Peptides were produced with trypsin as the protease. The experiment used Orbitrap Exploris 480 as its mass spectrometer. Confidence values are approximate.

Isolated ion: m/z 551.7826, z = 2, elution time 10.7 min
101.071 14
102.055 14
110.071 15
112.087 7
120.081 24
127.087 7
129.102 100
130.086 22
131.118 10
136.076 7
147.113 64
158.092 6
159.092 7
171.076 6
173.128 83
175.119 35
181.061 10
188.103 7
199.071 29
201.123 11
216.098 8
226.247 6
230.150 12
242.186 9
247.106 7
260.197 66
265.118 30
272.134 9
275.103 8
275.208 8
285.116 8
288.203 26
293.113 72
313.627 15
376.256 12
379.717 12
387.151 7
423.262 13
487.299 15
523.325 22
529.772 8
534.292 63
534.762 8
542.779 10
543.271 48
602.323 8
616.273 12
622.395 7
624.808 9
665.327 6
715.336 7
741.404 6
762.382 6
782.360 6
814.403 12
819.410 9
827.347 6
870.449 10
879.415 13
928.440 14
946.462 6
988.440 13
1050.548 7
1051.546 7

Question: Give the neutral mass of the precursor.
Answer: From (m/z − 1.00728) × 2 we get 1101.551 Da.

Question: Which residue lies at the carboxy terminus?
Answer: Arginine [R].

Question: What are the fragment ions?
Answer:
* 175.119 = y1 +R
* 487.299 = y4 +VVN
* 602.323 = y5 +D
* 379.717 = y6++ +R
* 216.098 = b2 +NT
* 616.273 = b5 +ERD
* 715.336 = b6 +V
* 814.403 = b7 +V
* 928.440 = b8 +N
* 158.092 = y1-NH3
* 272.134 = y2-NH3
* 741.404 = y6-NH3
* 870.449 = y7-NH3
* 199.071 = b2-NH3
* 188.103 = a2
* 542.779 = p-H2O++
* 543.271 = p-NH3++
* 102.055 = immonium E
* 112.087 = immonium R-NH3

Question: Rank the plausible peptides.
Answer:
* NTERDVVNR [99%]

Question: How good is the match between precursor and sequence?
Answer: Calculated m/z: 551.7836; error: -1.8 ppm.